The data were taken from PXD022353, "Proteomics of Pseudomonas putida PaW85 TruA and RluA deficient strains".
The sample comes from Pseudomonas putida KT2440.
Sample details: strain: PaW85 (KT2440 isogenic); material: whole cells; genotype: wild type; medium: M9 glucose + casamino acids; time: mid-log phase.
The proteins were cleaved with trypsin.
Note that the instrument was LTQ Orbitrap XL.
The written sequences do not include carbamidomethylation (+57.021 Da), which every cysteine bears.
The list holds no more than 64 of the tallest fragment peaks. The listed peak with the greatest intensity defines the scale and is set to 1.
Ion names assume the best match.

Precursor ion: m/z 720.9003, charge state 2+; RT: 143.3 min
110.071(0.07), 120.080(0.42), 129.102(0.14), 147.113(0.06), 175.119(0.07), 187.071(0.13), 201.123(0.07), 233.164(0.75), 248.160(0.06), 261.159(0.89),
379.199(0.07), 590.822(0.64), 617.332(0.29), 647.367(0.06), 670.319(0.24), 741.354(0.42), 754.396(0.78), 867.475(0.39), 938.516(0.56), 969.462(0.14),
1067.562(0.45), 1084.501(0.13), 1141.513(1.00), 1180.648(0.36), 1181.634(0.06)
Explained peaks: 175.119 (y1 +R), 617.332 (y5), 754.396 (y6 +H), 867.475 (y7 +L), 1067.562 (y9 +EA), 1180.648 (y10 +L), 590.822 (y10++), 647.367 (y11++ +L), 261.159 (b2 +FL), 938.516 (b8), 233.164 (a2), 201.123 (internal VT), 110.071 (imm(H)), 120.080 (imm(F))
Rank 1: FLLEALHNQVTR
Conf.: 99%
Modifications: none
Formula: C65H105N19O18
Calculated mass: 1439.7885 Da
Explained intensity: 70%
Bonds covered: 8 of 11
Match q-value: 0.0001
Protein's organism: Pseudomonas putida
Order not fixed by the main ion series: E4-A5, Q9-T11
Apparently also in the isolation window: ADIGDDLAYQMTK [z=2] - 147.113 (y1), 187.071 (b2), 248.160 (y2), 379.199 (y3), 670.319 (y5), 1084.501 (y9), 1141.513 (y10)